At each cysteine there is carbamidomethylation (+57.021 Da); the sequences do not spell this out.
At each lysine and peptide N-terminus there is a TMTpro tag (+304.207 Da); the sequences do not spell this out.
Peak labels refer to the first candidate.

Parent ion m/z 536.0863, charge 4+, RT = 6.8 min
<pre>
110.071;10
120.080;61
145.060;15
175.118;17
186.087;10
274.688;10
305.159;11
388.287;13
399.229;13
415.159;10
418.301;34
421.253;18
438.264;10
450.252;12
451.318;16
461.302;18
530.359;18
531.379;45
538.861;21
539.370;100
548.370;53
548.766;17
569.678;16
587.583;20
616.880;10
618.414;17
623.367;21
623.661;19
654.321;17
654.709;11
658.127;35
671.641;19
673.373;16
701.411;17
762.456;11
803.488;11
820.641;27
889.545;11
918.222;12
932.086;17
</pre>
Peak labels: 120.080 imm(F), 145.060 int SG, 186.087 int GQ, 274.688 y2++, 418.301 b1, 451.318 y1, 530.359 y2-H2O, 531.379 b2, 539.370 y4++, 548.370 y2, 618.414 b3, 762.456 y8++, 803.488 b5
Possible sequences:
  IISGQNFPKPK (99%)
Modified residues: only the fixed ones | Monoisotopic mass: 2140.3190 Da | Bond coverage: 7 of 10 | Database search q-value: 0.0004 | Observed mass: 2140.316 Da | Order taken from the database: G4-Q5, N6-F7, P8-K9

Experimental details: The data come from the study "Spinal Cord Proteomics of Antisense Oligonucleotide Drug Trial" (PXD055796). This one is from Homo sapiens. Conditions of this sample: run type: fraction series; material: spinal cord tissue; extract: high-pH reversed-phase peptide fraction; fraction: 49. Proteins were digested with trypsin. Mass spectrometer: Orbitrap Astral. Fragmentation method: HCD.